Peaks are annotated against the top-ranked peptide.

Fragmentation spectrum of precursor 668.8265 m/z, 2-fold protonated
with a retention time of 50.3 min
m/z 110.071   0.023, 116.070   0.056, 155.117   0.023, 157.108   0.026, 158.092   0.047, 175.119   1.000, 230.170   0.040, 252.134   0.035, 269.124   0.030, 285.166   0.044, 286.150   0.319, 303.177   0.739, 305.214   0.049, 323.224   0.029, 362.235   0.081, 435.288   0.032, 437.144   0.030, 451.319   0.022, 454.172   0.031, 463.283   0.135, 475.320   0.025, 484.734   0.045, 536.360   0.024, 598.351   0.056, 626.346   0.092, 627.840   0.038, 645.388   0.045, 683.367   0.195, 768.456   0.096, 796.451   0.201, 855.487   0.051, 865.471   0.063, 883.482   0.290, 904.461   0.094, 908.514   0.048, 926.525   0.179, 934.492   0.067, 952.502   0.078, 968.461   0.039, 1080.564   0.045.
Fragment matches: 157.108 (y1-H2O+), 158.092 (y1-NH3+), 175.119 (y1+), 285.166 (y2-H2O+), 286.150 (y2-NH3+), 303.177 (y2+), 305.214 (intact tag), 362.235 (b1+), 435.288 (a2+), 437.144 (y3-NH3+), 454.172 (y3+), 463.283 (b2+), 598.351 (a3+), 626.346 (b3+), 683.367 (b4+), 768.456 (a5+), 796.451 (b5+), 855.487 (a6+), 865.471 (b6-H2O+), 883.482 (b6+)
Possible identities:
1. (tmtpro)-GTYGLSC(triox)QR - high
Modified residues: a TMTpro tag on the N-terminus and trioxidation on C7
Calculated monoisotopic mass: 1335.6414 Da
Precursor mass error: -2.2 ppm
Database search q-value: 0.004
Order not shown by the fragments: none

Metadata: The biological source of the sample is Homo sapiens. Digestion was done with trypsin. The instrument in this experiment was Orbitrap Exploris 480; ions were fragmented by HCD.